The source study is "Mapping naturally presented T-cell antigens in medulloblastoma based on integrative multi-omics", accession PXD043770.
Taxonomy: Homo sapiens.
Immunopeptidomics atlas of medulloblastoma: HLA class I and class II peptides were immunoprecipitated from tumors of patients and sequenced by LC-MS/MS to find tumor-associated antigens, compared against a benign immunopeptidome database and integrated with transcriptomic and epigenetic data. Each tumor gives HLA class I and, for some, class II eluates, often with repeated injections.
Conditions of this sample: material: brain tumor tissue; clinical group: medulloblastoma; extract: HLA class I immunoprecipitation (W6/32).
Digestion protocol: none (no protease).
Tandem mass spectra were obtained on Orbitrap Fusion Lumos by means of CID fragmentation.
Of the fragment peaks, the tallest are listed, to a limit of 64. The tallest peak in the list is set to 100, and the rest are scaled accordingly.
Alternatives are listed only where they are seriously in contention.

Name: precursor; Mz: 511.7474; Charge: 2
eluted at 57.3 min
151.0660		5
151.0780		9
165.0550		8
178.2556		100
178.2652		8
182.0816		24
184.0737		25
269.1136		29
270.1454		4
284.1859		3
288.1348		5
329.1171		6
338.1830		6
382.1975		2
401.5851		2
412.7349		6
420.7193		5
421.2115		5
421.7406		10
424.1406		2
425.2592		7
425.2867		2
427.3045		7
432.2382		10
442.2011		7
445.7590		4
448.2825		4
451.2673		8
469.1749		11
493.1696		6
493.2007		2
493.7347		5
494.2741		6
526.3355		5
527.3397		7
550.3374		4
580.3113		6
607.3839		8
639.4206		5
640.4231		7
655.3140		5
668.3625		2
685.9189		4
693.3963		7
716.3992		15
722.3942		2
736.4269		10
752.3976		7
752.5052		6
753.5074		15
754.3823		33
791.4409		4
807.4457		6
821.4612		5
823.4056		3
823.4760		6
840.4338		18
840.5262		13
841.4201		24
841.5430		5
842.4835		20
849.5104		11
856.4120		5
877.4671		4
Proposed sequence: M[Oxidation]PAPEIVSY
Certainty: probable, 90%
Precursor error: +1.2 ppm
Intensity explained: 20%
Bond coverage: 3 of 8
Organism: Homo sapiens
Measured neutral mass: 1021.480 Da
Order taken from the database: M1-I6
Labelled peaks: 182.0816 is y1, 269.1136 is y2, 288.1348 is a3, 655.3140 is b6, 754.3823 is b7, 823.4056 is b8-18, 841.4201 is b8
Probable co-eluting peptide: KVANIILSY (2+, m/z 510.81): 382.1975 is y3, 526.3355 is b5, 639.4206 is b6, 752.5052 is b7